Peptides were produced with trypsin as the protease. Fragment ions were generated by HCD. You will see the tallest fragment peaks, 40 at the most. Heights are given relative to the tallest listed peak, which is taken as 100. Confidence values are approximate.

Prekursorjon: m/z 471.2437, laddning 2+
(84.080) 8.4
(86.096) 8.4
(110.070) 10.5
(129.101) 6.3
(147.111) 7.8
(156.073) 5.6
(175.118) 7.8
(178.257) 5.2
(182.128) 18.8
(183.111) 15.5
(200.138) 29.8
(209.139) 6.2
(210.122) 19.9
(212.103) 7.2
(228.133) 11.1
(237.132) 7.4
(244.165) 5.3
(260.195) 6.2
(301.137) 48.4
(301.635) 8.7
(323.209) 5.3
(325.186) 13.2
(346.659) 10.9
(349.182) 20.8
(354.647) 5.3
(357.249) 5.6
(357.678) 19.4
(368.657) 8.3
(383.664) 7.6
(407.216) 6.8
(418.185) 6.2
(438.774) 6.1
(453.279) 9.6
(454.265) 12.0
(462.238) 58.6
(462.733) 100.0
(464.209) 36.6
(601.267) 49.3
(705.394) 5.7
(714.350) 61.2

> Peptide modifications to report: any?
No, there is none to report.

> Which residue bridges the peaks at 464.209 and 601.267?
That is a gap of 137.058, so it matches histidine (H) (residue mass 137.059).

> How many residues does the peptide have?
Residue count: 8.

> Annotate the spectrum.
175.118: y1 +R
349.182: y3 +SS
464.209: y4 +D
601.267: y5 +H
301.137: y5++
714.350: y6 +L
357.678: y6++
407.216: y7++ +V
228.133: b2 +QV
210.122: b2-H2O
323.209: b3-H2O
200.138: a2
462.238: p-H2O++
462.733: p-NH3++
86.096: L/I immonium
110.070: H immonium

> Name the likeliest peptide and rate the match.
1. QVLHDSSR [99%]

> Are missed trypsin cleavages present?
The peptide contains none.

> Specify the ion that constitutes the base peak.
The m/z 462.733 peak is p-NH3++, meaning the whole peptide after loss of ammonia.

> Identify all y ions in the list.
y1, y3, y4, y5, y6 and y7.